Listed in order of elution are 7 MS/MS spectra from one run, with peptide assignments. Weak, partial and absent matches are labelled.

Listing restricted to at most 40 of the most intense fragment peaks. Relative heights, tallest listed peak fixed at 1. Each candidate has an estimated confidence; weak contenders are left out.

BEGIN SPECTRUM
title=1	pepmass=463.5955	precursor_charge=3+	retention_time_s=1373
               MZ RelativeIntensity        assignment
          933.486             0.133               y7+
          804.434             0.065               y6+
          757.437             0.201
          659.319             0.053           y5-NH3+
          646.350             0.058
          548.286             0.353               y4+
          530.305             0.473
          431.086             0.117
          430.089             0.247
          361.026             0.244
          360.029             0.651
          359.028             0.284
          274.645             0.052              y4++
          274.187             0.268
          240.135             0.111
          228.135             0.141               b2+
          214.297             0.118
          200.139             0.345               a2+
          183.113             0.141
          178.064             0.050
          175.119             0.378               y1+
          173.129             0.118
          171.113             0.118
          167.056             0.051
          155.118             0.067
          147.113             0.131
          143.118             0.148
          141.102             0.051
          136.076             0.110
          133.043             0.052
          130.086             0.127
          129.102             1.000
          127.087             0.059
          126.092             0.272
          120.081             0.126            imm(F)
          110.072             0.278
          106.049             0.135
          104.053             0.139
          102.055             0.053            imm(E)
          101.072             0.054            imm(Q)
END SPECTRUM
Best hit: NIVKEKQPFER selected as M+1 (prob. 99%)
Bonds covered: 5 of 10; Protein's organism: Dreissena polymorpha; Neutral mass: 1387.765 Da (M+1 peak)

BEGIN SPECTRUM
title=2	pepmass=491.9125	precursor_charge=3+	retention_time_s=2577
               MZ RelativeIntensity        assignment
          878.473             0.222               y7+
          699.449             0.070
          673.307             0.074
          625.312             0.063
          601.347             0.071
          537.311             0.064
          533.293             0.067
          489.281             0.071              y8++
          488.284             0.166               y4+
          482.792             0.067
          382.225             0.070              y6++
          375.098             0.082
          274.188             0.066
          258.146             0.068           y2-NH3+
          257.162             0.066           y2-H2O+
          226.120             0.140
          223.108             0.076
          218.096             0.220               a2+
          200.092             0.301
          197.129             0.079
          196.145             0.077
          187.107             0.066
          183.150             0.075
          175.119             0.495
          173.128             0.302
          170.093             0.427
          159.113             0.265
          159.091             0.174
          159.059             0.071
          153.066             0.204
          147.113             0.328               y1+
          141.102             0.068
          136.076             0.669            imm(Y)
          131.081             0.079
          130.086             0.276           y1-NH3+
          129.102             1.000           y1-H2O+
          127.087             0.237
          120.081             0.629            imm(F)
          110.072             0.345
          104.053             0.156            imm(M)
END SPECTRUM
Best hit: NMYSVDFKNVQK selected as M+1 (prob. 90%)
Bonds covered: 5 of 11; Protein's organism: Dreissena polymorpha; Neutral mass: 1472.716 Da (M+1 peak)

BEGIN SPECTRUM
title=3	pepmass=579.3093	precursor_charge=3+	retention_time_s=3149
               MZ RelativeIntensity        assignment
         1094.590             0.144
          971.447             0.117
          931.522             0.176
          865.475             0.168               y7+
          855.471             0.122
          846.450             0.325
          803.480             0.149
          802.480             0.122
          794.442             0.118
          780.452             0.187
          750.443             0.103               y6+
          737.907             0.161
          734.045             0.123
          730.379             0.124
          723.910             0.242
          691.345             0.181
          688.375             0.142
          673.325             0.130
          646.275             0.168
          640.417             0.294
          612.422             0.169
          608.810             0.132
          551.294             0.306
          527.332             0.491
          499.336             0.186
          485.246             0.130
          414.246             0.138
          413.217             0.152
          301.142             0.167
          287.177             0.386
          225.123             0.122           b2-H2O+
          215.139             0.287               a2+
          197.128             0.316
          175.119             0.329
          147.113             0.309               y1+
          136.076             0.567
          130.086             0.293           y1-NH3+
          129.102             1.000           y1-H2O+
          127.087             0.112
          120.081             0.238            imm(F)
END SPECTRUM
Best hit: ELQSK(carb)ELDFNTLKK (prob. 30%)
Neutral mass: 1734.906 Da

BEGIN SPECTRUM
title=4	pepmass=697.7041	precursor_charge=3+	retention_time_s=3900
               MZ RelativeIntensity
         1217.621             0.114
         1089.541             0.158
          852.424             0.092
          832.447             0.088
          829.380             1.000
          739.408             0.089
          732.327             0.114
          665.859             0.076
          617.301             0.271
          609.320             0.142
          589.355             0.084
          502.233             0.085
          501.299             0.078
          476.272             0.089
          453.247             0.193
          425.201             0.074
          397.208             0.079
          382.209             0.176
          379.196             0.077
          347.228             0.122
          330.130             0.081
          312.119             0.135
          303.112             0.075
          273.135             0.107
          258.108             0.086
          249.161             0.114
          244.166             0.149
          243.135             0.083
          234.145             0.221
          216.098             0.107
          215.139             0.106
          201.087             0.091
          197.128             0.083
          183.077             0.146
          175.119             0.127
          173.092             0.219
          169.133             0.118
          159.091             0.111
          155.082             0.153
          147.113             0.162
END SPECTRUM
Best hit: none found
Neutral mass: 2090.090 Da

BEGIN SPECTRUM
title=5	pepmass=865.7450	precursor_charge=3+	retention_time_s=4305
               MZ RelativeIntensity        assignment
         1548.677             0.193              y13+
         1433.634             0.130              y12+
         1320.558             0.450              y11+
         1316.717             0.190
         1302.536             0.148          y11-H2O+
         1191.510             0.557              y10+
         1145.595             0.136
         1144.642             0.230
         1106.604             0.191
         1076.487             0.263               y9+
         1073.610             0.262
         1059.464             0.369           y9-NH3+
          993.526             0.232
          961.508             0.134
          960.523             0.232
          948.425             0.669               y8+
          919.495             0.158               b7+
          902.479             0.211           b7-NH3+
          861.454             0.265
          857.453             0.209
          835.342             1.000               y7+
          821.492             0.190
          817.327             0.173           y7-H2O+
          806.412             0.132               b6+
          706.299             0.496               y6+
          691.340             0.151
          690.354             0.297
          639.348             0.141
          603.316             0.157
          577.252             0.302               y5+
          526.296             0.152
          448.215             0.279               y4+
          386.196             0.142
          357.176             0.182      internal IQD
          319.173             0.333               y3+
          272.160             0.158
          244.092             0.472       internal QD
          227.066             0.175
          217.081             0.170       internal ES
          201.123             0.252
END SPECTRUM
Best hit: KK(carb)YNQTIQDLEDQLEEEESGR (prob. 55%); K(carb)KYNQTIQDLEDQLEEEESGR (prob. 35%)
Too few site-determining ions to place the modification firmly.
Protein's organism: Dreissena polymorpha; Neutral mass: 2594.213 Da

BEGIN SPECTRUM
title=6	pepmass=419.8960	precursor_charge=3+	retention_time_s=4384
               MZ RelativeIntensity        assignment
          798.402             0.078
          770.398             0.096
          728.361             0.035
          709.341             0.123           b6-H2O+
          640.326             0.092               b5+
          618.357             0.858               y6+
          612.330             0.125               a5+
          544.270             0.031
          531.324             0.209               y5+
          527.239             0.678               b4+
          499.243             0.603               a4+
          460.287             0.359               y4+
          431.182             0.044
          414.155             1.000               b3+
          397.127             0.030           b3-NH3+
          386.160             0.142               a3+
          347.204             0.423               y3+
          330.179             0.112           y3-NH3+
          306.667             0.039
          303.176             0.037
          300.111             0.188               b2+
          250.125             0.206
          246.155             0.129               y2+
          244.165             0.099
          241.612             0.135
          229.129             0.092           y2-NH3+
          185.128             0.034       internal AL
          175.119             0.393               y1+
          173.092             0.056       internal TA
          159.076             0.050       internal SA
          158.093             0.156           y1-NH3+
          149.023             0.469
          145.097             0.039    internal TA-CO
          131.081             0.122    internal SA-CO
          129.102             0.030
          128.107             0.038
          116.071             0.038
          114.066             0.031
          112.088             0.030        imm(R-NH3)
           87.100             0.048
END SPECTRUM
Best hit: C(pyrocam)RNIISALTAR (prob. 75%)
Neutral mass: 1256.666 Da

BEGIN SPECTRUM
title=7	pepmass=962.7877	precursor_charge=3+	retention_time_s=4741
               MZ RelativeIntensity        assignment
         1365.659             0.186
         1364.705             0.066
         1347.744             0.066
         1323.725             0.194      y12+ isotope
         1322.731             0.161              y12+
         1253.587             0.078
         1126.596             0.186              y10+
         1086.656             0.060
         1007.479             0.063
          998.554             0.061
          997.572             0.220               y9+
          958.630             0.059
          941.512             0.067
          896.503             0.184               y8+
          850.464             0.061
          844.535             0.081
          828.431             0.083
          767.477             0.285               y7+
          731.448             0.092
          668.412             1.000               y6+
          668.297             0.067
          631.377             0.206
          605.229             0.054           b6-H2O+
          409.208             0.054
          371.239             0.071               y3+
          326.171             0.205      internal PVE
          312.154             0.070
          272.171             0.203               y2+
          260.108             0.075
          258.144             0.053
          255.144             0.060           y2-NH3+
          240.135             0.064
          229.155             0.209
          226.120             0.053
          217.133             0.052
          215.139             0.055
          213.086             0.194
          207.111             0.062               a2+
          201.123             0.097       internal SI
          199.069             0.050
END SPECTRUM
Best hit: SFSGN(deam)EMLETYDTSPVETEVPSIVPR selected as M+1 (prob. 70%); SFSGNEMLETYDTSPVETEVPSIVPR selected as M+2 (prob. 20%)
The 1 Da shift has two readings: isotope or deamidation.
Protein's organism: Dreissena polymorpha; Neutral mass: 2885.341 Da (M+1 peak)

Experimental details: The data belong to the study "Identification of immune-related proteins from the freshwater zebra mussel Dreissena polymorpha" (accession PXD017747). The sample was prepared from Dreissena polymorpha. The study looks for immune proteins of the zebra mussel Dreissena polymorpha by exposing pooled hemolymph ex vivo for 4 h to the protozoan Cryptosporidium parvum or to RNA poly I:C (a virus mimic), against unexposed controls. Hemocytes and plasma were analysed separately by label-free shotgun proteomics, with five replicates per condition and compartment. The digesting enzyme was trypsin. Spectra were acquired on Q Exactive HF.